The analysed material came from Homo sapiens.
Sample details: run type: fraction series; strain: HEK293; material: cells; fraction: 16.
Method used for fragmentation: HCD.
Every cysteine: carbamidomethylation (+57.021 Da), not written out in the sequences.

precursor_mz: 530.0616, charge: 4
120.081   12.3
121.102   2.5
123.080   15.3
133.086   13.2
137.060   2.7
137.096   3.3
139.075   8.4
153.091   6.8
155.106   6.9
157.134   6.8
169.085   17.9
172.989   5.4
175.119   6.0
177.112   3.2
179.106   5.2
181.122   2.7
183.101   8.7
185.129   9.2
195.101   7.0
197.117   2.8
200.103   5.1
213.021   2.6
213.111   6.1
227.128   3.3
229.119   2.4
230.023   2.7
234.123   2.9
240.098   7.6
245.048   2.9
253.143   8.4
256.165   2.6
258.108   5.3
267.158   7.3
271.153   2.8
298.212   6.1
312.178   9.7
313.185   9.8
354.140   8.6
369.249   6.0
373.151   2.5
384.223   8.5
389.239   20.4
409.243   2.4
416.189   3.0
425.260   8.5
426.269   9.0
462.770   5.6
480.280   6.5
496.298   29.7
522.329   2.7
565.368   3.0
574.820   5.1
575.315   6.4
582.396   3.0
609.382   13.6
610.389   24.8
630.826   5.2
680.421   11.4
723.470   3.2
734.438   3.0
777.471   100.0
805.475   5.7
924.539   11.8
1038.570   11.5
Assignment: IALAQLLVEQNFPAIAIHR [99%]
Modifications: none; Molecular formula: C98H161N27O25; Monoisotopic mass: 2116.2157 Da; Explained intensity: 63%; From protein: Spliceosome RNA helicase DDX39B (DDX39B, Q13838); Neutral mass: 2116.217 Da; Order taken from the database: I1-A2, Q5-L6, V8-N11
Marked peaks: 175.119 [y1] | 312.178 [y2] | 425.260 [y3] | 496.298 [y4] | 609.382 [y5] | 680.421 [y6] | 777.471 [y7] | 389.239 [y7 2+] | 924.539 [y8] | 462.770 [y8 2+] | 185.129 [b2] | 298.212 [b3] | 369.249 [b4] | 610.389 [b6] | 723.470 [b7] | 575.315 [y10-NH3 2+] | 480.280 [b5-NH3] | 157.134 [a2] | 582.396 [a6] | 200.103 [internal AQ] | 229.119 [internal VE] | 240.098 [internal EQ-H2O] | 256.165 [internal ALA] | 258.108 [internal EQ] | 313.185 [internal LAQ] | 384.223 [internal ALAQ] | 426.269 [internal LAQL] | 120.081 [immonium F]